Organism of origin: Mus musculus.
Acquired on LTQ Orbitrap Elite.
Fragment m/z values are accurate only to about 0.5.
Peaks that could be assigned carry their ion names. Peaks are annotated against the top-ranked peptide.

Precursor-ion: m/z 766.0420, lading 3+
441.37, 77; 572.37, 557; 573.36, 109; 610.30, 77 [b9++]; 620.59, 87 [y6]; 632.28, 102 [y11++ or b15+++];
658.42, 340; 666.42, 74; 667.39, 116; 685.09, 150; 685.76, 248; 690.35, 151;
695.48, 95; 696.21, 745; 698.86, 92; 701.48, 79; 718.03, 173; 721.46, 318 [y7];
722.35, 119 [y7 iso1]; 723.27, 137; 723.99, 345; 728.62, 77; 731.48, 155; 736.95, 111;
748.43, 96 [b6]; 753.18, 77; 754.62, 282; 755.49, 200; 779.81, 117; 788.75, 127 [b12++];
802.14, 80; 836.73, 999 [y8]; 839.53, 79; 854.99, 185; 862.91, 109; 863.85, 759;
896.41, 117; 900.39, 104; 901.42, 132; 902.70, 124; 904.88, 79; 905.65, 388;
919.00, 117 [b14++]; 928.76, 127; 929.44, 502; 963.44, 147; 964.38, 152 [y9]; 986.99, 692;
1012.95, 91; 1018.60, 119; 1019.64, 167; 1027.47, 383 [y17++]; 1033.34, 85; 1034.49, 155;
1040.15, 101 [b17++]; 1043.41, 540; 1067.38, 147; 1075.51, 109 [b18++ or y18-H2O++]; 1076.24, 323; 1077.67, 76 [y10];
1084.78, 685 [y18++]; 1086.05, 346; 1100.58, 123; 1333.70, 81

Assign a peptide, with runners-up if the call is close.
1. KDEDLFREWLKDTC(+57.02)GANAK | 99%

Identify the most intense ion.
The peak at m/z 836.73 is assigned to y8, which represents the last 8 residues (DTCGANAK), charge 1+.